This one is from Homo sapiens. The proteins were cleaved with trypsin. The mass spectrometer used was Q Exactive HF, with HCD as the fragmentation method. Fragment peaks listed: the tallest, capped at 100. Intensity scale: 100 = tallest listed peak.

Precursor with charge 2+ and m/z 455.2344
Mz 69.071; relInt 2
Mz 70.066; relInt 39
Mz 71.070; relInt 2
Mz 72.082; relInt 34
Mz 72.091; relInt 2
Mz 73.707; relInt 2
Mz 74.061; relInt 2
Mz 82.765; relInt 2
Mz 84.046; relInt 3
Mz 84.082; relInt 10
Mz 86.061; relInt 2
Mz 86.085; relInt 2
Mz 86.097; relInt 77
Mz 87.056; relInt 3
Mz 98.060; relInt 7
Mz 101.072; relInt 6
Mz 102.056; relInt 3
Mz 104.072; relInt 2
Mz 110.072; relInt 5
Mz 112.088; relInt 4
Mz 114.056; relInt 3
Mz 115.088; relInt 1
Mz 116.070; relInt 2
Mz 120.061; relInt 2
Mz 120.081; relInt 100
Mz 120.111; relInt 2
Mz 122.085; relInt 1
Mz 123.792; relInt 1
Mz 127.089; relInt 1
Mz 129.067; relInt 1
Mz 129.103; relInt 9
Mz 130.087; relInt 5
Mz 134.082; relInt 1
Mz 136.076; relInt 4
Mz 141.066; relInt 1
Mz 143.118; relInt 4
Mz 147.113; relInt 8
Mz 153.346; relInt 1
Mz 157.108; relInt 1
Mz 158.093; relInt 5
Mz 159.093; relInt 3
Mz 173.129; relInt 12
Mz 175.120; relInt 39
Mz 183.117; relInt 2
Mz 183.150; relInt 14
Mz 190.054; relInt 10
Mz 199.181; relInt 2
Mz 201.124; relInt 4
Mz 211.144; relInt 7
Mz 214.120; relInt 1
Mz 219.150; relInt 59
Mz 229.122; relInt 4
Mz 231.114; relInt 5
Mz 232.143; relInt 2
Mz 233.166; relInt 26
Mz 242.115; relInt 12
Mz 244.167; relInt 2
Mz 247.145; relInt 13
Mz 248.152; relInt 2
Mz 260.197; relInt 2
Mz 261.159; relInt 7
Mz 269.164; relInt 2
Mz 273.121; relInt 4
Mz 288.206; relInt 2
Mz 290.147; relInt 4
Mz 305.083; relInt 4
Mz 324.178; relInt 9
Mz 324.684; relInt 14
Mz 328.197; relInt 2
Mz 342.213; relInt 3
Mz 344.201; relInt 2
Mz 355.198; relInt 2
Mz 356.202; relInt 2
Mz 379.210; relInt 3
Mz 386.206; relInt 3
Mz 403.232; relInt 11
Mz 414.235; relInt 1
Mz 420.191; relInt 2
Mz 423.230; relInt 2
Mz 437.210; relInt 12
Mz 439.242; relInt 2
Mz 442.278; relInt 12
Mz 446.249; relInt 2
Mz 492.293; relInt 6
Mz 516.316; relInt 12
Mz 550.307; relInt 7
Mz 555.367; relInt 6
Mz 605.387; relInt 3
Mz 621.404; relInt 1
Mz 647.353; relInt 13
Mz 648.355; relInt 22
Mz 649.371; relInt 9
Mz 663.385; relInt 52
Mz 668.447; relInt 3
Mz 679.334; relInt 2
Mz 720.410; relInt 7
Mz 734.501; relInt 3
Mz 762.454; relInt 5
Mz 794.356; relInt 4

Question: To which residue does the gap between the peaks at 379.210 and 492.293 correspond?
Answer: The residue mass of leucine or isoleucine (L/I) is 113.084, which matches the gap of 113.083.

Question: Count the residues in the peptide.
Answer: Length: 7 residues.

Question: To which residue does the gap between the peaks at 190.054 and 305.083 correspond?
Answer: Between the peaks lies a gap of 115.029, matching aspartate (D), for which the residue mass is 115.027.

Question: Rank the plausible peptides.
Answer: {"(+42.01)-M(+15.99)DLLFGR": "85%", "(+42.01)-M(+15.99)DIIFGR": "10%"}

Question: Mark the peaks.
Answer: 175.12 (y1), 232.14 (y2), 379.21 (y3), 492.29 (y4), 605.39 (y5), 720.41 (y6), 190.05 (b1), 305.08 (b2), 157.11 (y1-H2O), 158.09 (y1-NH3), 423.23 (parent-CH4SO++), 86.10 (immonium L/I), 112.09 (immonium R-NH3), 120.08 (immonium F)

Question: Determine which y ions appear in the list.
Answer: y1, y2, y3, y4, y5 and y6.

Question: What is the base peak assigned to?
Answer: m/z 120.081 represents immonium F, namely the immonium ion of phenylalanine.

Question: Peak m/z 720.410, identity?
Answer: m/z: 720.410 | Ion: y6 | Description: the last 6 residues (DLLFGR), charge 1+